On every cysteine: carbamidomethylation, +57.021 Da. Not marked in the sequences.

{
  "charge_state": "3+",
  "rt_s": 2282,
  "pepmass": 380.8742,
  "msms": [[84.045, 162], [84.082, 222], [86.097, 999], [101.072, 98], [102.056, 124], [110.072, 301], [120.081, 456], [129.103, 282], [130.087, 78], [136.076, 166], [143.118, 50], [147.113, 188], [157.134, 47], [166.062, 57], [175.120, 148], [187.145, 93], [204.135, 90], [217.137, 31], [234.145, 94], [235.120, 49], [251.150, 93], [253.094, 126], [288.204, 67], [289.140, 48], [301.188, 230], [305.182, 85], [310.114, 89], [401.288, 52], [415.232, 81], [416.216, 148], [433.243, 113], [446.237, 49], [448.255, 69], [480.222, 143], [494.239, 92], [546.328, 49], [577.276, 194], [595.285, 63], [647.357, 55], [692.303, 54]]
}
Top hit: DHGAITIQASK - high
Modified residues: none; Formula: C48H81N15O17; Precursor error: +6.4 ppm; Share of listed intensity explained: 62%; Backbone bonds with an ion: 8 of 10; Protein's organism: Nematostella vectensis; Observed mass: 1139.601 Da; Stretches of unproven order: D1-H2, A4-I5
Peak labels:
immonium L/I	86.097
immonium H	110.072
y1-H2O+	129.103
immonium K-NH3	84.082
b6-H2O+	577.276
y1+	147.113
immonium Q-NH3	84.045
y4-NH3+	416.216
b2+	253.094
y4+	433.243
immonium Q	101.072
y2+	234.145
b5+	494.239
b3+	310.114
y3+	305.182
y4-H2O+	415.232
y1-NH3+	130.087
b6+	595.285
y5+	546.328
b6-H2O++	289.140

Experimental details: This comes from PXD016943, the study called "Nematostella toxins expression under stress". The material is from Nematostella vectensis. Experimental condition: material: whole polyps (3 females pooled); strain: North Carolina population; treatment: control (20 °C, normal conditions). The sample was digested using trypsin. Data were collected with HCD fragmentation on Q Exactive.